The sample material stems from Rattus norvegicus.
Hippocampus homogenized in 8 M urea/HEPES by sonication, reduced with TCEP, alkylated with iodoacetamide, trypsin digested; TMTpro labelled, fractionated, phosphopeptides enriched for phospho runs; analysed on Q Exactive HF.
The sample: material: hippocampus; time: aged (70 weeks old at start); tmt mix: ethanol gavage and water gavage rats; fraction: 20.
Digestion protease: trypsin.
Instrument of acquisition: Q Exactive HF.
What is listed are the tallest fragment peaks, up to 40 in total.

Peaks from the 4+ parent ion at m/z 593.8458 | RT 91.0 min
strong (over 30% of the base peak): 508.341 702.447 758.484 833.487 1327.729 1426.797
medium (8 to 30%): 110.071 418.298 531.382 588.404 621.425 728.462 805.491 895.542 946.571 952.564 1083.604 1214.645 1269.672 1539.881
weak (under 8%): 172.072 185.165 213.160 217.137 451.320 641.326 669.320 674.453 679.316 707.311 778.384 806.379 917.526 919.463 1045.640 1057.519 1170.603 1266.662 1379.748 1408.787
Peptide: [+304.2071]-LLGNMIVIMMGHHLGK[+304.2071]
Probability correct: 0.99
Alternatives: none found
Mods: a TMTpro tag on the N-terminus and a TMTpro tag on K16
Monoisotopic mass: 2371.3552 Da
Precursor mass error: -0.4 ppm
Share of listed intensity explained: 86%
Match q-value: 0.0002
Observed mass: 2371.354 Da
Interpreted peaks: 702.45: b4, 833.49: b5, 1426.80: y10, 508.34: y2, 758.48: y4, 1327.73: y9, 621.43: y3, 1214.65: y8, 588.40: b3, 1083.60: y7, 946.57: b6, 418.30: b1, 531.38: b2, 805.49: a5, 110.07: H immonium, 952.56: y6, 895.54: y5, 1539.88: y11, 185.17: int. IV-CO, 674.45: a4, 1045.64: b7, 451.32: y1, 213.16: int. IV, 172.07: int. GN